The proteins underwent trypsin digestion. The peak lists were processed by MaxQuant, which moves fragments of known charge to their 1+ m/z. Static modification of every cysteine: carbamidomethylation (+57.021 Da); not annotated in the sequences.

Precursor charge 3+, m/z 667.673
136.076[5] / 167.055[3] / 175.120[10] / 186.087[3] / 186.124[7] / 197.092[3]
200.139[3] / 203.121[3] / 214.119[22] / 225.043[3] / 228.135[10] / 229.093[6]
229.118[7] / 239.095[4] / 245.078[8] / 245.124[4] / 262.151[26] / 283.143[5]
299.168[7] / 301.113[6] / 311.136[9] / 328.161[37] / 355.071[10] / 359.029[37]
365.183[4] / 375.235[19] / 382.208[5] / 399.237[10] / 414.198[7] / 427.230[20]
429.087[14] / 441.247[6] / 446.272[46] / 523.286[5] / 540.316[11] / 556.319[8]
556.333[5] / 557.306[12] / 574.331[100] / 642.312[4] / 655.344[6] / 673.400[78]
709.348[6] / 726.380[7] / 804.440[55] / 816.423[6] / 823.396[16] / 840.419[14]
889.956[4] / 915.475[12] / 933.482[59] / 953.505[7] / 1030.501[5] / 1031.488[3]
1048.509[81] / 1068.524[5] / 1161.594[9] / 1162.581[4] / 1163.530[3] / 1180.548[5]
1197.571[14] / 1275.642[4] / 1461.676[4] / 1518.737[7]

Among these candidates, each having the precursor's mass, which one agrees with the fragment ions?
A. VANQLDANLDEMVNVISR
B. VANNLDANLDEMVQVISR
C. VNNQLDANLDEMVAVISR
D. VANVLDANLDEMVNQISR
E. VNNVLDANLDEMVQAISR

Answer: E
Count of matched b and y ions: 3 for A, 3 for B, 5 for C, 3 for D and 21 for E.

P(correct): 0.99
Interpreted peaks: y1 = 175.120; internal AN = 186.087; a2 = 186.124; b2-NH3 = 197.092; internal NL-CO = 200.139; b2 = 214.119; internal NL = 228.135; internal NN = 229.093; internal LD = 229.118; internal DE = 245.078; y2-NH3 = 245.124; y2 = 262.151; internal DAN = 301.113; b3-NH3 = 311.136; b3 = 328.161; y3 = 375.235; a4 = 399.237; internal LDAN = 414.198; b4 = 427.230; internal NNVL = 441.247; y4 = 446.272; b5-NH3 = 523.286; b5 = 540.316; y5-H2O = 556.319; y5-NH3 = 557.306; y5 = 574.331; b6 = 655.344; y6 = 673.400; b7-NH3 = 709.348; b7 = 726.380; y7 = 804.440; b8-NH3 = 823.396; b8 = 840.419; y8-H2O = 915.475; y8 = 933.482; b9 = 953.505; y9-H2O = 1030.501; y9-NH3 = 1031.488; y9 = 1048.509; b10 = 1068.524; y10 = 1161.594; b11-NH3 = 1180.548; b11 = 1197.571; y11 = 1275.642